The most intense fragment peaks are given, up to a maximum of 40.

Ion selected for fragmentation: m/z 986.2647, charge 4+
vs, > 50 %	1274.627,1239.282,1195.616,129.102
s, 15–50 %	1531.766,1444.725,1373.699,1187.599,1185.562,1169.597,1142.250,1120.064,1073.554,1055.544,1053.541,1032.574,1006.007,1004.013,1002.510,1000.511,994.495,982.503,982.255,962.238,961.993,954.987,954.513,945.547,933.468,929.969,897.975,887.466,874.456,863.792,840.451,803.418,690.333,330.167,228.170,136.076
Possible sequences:
  KVQEIIESASEGYAVVEVSEPDEPVEKIPVMLDNAK, 0.60
Measured neutral mass: 3941.030 Da
Fragment assignments:
y1-H2O	129.102
y16 2+	897.975
y8	887.466
y18 2+	1006.007
imm(Y)	136.076
y21 2+	1169.597
y20 2+	1120.064
b2	228.170
y19 2+	1055.544

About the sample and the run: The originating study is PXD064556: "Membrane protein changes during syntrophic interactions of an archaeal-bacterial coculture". The study's record names Nitratidesulfovibrio vulgaris str. Hildenborough and Methanococcus maripaludis S2. Sample conditions: treatment: monoculture; material: whole cells; medium: CCMA medium, anaerobic, 37 °C; time: stationary phase. The protein sample was treated with trypsin for digestion. Tandem mass spectra were obtained on Orbitrap Exploris 480 by means of HCD fragmentation.